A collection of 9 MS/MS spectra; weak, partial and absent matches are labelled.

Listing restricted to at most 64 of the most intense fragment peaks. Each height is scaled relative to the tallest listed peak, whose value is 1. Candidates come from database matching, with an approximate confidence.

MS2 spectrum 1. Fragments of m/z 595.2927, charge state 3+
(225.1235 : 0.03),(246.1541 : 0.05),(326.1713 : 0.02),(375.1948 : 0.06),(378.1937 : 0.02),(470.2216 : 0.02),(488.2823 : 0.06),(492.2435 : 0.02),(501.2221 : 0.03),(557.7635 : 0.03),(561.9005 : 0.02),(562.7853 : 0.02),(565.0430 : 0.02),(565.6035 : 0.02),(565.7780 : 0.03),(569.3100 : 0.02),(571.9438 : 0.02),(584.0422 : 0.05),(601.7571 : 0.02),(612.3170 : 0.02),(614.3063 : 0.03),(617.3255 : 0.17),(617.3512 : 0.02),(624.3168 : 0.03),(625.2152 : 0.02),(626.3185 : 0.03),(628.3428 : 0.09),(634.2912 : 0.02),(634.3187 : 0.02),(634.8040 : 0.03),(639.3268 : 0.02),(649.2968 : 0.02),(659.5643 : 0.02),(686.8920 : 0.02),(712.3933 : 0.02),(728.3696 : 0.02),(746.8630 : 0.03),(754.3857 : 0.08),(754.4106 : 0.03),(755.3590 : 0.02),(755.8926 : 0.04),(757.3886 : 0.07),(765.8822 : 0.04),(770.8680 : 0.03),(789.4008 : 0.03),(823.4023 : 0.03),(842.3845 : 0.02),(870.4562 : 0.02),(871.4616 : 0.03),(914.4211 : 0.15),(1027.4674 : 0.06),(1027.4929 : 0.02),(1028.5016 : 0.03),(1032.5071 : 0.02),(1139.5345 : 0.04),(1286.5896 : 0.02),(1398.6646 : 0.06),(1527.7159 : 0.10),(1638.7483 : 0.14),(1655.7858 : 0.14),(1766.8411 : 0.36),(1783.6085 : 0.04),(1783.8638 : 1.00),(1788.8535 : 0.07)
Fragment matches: no ion series assigned
Peptide call: no peptide assigned

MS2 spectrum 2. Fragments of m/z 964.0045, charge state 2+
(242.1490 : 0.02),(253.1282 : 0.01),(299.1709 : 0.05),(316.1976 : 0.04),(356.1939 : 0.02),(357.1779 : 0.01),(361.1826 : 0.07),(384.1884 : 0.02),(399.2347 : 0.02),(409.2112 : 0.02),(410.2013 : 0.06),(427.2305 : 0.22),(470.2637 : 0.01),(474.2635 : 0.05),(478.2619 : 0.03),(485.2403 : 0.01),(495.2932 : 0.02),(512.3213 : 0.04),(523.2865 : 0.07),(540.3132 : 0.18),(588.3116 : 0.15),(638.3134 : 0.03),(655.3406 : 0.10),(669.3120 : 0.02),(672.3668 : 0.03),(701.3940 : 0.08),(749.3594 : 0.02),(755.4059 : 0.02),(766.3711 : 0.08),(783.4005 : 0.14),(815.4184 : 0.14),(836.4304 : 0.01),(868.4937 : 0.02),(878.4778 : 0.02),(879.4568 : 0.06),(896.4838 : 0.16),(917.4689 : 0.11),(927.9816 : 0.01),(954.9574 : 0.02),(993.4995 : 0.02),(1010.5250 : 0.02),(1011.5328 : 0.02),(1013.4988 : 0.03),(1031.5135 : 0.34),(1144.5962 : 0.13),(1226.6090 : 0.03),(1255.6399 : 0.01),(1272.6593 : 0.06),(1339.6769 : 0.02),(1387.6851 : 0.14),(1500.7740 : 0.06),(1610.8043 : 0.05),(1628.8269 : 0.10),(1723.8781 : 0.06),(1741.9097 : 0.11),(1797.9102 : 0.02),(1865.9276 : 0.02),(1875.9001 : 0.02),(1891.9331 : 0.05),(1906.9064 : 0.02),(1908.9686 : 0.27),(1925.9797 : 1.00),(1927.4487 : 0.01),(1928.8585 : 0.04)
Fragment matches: 361.18: y2 +E(+57.02)R | 474.26: y3 +L | 588.31: y4 +N | 701.39: y5 +L | 917.47: y7 +TD | 1031.51: y8 +N | 1144.60: y9 +I | 1272.66: y10 +Q | 1387.69: y11 +D | 1500.77: y12 +I | 1628.83: y13 +Q | 1741.91: y14 +L | 299.17: b3 +ANL | 427.23: b4 +Q | 540.31: b5 +I | 655.34: b6 +D | 783.40: b7 +Q | 896.48: b8 +I | 1010.53: b9 +N | 1226.61: b11 +TD | 1339.68: b12 +L | 1013.50: y8-H2O | 1255.64: y10-NH3 | 1610.80: y13-H2O | 410.20: b4-NH3 | 523.29: b5-NH3 | 638.31: b6-NH3 | 766.37: b7-NH3 | 878.48: b8-H2O | 879.46: b8-NH3 | 993.50: b9-NH3 | 399.23: a4 | 512.32: a5 | 755.41: a7 | 868.49: a8 | 242.15: int LQ | 356.19: int NLQ | 357.18: int QID | 470.26: int LQID | 1011.53: b9 13C
Peptide call: ANLQIDQINTDLNLE(+57.02)R - 75%

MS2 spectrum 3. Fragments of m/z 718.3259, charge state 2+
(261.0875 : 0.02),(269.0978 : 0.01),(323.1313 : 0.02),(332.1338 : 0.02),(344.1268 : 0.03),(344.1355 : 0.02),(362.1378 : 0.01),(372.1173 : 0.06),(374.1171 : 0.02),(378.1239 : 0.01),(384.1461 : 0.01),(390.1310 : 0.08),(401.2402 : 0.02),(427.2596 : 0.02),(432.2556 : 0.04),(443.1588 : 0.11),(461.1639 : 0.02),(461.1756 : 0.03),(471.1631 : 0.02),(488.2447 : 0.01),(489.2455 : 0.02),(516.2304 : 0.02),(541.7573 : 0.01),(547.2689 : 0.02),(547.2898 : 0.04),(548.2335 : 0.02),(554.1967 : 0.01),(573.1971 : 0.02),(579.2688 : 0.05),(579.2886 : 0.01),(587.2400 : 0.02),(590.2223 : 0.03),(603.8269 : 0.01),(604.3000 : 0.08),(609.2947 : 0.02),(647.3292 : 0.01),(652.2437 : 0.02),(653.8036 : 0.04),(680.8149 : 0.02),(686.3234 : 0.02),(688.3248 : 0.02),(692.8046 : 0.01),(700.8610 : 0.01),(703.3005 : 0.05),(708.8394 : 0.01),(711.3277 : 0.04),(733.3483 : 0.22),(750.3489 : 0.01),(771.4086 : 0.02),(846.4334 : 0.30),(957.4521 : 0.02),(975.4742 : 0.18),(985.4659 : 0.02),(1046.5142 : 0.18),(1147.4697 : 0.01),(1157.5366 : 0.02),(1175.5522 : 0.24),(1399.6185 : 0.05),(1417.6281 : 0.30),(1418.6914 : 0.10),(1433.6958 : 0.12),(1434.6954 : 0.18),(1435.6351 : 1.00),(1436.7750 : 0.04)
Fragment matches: 432.26: y3 +ERK | 604.30: y4 +D(+57.02) | 733.35: y5 +E | 846.43: y6 +L | 975.47: y7 +E | 488.24: y7^2+ | 1046.51: y8 +A | 1175.55: y9 +E | 653.80: y10^2+ +M | 261.09: b2 +EM | 390.13: b3 +E | 461.18: b4 +A | 590.22: b5 +E | 703.30: b6 +L | 957.45: y7-H2O | 1157.54: y9-H2O | 579.27: y9-H2O^2+ | 372.12: b3-H2O | 443.16: b4-H2O | 362.14: a3 | 1435.64: p | 587.24: int ED(+57.02)ER
Peptide call: EMEAELED(+57.02)ERK - 50%; EMEAELE(+57.02)DERK - 25%
The doubt is over which residue is modified.

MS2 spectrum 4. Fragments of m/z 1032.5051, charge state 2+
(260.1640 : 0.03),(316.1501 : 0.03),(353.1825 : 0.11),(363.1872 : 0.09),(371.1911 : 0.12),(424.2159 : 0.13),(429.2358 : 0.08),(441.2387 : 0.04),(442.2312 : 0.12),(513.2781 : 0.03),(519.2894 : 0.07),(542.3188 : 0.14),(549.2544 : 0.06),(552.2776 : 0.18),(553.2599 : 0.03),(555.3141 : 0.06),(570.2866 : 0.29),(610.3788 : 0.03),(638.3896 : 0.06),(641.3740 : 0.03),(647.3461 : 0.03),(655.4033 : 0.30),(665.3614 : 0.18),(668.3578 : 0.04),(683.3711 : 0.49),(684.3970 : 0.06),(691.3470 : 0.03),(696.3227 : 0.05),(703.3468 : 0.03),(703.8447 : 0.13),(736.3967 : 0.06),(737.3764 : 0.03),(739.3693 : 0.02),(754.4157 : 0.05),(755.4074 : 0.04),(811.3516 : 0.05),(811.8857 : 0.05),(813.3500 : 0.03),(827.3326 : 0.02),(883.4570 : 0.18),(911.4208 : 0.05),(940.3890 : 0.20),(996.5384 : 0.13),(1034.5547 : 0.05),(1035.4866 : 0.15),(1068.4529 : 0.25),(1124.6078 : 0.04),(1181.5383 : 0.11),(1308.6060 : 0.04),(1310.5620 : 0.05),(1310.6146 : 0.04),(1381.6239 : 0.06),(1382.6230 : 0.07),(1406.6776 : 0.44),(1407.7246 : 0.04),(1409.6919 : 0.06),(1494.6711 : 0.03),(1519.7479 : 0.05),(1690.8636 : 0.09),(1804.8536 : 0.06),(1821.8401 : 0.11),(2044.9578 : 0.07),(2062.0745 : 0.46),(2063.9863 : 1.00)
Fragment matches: 363.19: y3 +SEK | 549.25: y4 +E(+57.02) | 696.32: y5 +F | 811.35: y6 +D | 940.39: y7 +E | 1068.45: y8 +Q | 1181.54: y9 +L | 1310.56: y10 +E | 1381.62: y11 +A | 1494.67: y12 +I | 811.89: y13^2+ +Q | 1821.84: y15 +QA | 911.42: y15^2+ | 371.19: b3 +ELQ | 442.23: b4 +A | 570.29: b5 +Q | 683.37: b6 +I | 754.42: b7 +A | 883.46: b8 +E | 996.54: b9 +L | 1124.61: b10 +Q | 1804.85: y15-NH3 | 353.18: b3-H2O | 424.22: b4-H2O | 552.28: b5-H2O | 553.26: b5-NH3 | 665.36: b6-H2O | 736.40: b7-H2O | 737.38: b7-NH3 | 2063.99: p | 1382.62: y11 13C
Peptide call: ELQAQIAELQEDFE(+57.02)SEK - 70%

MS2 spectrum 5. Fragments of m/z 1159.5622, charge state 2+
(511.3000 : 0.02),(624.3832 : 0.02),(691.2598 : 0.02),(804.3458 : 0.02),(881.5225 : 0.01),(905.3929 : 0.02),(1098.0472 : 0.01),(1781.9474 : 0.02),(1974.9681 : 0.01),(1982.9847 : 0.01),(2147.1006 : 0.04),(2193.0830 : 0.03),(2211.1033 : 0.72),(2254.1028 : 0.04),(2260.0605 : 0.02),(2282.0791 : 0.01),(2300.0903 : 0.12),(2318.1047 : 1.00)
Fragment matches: 511.30: y4 | 624.38: y5 +L | 881.52: y8 +ASV | 1974.97: y17 | 2318.10: p
Peptide call: VEDM(+31.99)AELTC(+57.02)LNEASVLHNLK - 35%

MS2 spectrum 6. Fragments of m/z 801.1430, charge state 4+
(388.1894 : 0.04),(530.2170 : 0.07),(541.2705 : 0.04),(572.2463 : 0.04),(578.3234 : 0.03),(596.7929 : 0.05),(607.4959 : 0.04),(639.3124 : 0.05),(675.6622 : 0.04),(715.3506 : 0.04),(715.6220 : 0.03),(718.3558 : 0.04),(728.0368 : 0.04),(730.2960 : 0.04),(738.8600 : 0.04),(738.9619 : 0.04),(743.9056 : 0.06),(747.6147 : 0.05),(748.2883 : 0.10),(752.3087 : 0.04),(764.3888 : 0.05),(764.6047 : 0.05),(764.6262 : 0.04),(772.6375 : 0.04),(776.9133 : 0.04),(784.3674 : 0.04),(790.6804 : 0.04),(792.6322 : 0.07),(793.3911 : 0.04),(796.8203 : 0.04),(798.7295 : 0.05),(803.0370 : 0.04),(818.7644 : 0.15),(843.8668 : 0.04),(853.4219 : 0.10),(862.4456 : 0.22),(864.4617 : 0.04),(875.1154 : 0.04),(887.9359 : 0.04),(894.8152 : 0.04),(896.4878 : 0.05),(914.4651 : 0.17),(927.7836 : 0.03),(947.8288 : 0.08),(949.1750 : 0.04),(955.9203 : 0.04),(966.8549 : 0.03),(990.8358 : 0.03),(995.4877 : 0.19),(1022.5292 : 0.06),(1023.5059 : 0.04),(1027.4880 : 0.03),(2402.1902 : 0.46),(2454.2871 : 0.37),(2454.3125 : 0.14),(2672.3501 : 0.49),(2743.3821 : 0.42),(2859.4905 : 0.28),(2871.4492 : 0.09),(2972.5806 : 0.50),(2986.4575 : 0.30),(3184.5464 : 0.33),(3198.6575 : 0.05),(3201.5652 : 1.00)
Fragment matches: 639.31: y5 | 1022.53: y9 | 2454.29: y22 | 818.76: y22^3+ | 862.45: y23^3+ +M | 2672.35: y24 +S | 2743.38: y25 +A | 2871.45: y26 +Q | 2986.46: y27 +D | 772.64: y28^4+ +T | 530.22: b5 | 748.29: b7 +SM | 3201.57: p
Peptide call: NTDQASMPDNTAAQKVSH(+57.02)LLGINVTDFTR - 20%; NTDQASMPDNTAAQK(+57.02)VSHLLGINVTDFTR - 10%
The doubt is over which residue is modified.

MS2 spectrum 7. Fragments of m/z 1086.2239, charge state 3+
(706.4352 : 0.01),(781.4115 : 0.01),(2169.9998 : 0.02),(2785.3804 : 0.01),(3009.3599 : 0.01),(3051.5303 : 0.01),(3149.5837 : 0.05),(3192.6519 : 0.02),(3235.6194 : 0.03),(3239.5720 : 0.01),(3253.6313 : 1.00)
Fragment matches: 706.44: y6 | 2785.38: y25
Peptide call: TTGIVM(+15.99)DSGDGVTH(+57.02)TVPIYEGYALPHAILR - 15%; (+57.02)-TTGIVM(+15.99)DSGDGVTHTVPIYEGYALPHAILR - 5%; TTGIVM(+15.99)DSGDGVTHTVPIYE(+57.02)GYALPHAILR - 5%
The doubt is over which residue is modified.

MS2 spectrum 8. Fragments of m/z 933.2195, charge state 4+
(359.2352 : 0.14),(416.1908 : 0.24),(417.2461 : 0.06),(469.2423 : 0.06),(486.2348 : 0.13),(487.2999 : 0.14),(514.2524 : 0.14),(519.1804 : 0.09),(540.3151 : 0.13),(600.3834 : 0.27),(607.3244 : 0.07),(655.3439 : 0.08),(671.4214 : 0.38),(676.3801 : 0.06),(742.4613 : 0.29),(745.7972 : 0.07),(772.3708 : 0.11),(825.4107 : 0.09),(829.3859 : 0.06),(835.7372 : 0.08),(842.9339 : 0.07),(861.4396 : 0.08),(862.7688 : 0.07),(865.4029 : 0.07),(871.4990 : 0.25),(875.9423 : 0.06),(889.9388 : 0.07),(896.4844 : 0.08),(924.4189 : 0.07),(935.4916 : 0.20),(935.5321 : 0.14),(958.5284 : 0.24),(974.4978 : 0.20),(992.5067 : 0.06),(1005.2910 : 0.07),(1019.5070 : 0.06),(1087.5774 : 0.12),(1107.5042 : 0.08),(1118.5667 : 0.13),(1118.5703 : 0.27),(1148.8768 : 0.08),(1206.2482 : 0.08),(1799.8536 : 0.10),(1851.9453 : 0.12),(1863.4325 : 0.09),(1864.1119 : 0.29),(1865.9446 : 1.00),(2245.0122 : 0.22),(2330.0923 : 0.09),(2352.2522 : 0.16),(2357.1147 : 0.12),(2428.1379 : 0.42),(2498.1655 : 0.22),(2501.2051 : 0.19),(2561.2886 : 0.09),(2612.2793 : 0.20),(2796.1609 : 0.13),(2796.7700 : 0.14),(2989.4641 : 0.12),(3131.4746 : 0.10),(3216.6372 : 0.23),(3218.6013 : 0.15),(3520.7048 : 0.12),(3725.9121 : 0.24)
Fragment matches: no ion series assigned
Peptide call: no peptide assigned

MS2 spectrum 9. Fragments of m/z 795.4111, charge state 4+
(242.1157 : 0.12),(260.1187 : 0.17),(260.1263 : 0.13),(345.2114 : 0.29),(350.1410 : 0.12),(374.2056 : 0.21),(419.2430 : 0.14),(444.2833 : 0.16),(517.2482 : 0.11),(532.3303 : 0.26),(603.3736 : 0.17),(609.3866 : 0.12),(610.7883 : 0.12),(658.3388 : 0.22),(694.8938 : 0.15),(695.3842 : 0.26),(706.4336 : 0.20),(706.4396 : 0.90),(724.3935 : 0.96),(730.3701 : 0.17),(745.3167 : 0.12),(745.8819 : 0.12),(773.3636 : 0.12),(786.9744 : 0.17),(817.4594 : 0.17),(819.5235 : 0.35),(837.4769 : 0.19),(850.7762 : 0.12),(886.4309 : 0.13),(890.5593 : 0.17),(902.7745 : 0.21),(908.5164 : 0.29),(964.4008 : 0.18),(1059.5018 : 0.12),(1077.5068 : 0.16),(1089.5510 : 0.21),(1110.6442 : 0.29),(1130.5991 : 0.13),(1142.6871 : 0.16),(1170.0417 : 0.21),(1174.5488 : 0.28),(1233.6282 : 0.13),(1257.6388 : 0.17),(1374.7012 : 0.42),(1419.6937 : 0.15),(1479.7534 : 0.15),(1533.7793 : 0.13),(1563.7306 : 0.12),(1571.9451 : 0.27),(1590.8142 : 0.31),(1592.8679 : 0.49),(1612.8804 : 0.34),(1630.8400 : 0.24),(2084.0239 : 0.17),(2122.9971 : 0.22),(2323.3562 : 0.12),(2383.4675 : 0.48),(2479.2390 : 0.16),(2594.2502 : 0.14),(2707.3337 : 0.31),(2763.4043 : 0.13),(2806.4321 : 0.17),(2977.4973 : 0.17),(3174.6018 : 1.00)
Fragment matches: 419.24: y3 +IMR | 724.39: y6 +PHA | 837.48: y7 +L | 908.52: y8 +A | 1257.64: y11 +EGY | 1533.78: y13 +IY | 1630.84: y14 +P | 2479.24: y23 | 2594.25: y24 +D | 2707.33: y25 +L | 2806.43: y26 +V | 260.13: b3 +TTG | 1479.75: y28-H2O^2+ | 242.12: b3-H2O | 374.21: int PIY
Peptide call: TTGIVLDSGDGVT(-18.01)HNVPIYEGYALPHAIMR - 10%; TTGIVLDS(-18.01)GDGVTHNVPIYEGYALPHAIMR - 10%; TTGIVLDSGD(-18.01)GVTHNVPIYEGYALPHAIMR - 5%; TTGIVLD(-18.01)SGDGVTHNVPIYEGYALPHAIMR - 5%
The doubt is over which residue is modified.

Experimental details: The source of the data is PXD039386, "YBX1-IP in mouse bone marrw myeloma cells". The sample originates from Mus musculus. Proteins were digested with trypsin. Instrument: Q Exactive HF, CID.